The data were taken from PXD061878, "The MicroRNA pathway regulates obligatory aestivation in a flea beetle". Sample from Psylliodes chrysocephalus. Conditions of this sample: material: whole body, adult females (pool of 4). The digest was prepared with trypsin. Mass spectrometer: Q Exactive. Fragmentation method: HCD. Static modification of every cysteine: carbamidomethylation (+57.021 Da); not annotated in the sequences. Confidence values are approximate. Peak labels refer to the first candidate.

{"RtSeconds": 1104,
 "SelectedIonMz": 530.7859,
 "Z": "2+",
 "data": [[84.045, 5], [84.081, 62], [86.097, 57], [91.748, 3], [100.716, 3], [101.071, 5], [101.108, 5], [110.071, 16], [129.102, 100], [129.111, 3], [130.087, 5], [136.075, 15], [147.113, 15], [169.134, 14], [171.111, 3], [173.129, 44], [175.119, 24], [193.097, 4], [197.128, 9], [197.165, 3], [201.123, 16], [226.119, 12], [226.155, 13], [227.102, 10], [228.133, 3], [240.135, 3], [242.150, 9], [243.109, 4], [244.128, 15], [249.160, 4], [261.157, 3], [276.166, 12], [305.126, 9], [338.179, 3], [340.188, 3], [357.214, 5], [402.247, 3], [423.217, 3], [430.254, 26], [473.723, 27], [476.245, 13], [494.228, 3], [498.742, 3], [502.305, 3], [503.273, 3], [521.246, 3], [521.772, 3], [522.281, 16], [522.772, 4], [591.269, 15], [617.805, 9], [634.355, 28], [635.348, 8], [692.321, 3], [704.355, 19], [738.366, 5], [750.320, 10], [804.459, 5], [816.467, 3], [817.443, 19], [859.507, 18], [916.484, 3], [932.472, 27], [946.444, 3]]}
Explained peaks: 175.119 (y1 +R); 276.166 (y2 +T); 476.245 (y4 +AE); 591.269 (y5 +D); 704.355 (y6 +L); 817.443 (y7 +I); 932.472 (y8 +D); 244.128 (b2 +KD); 357.214 (b3 +I); 226.119 (b2-H2O); 227.102 (b2-NH3); 340.188 (b3-NH3); 101.108 (a1); 521.772 (prec-H2O²⁺); 84.045 (imm E-H2O); 84.081 (imm K-NH3); 86.097 (imm L/I)
Proposed sequence: KDILDAETR
Match confidence: secure
Mods: none | Chemical formula: C44H77N13O17 | Mass error: +1.1 ppm | Bond coverage: 7 of 8 | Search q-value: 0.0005 | Species: Psylliodes chrysocephalus | Precursor neutral mass: 1059.557 Da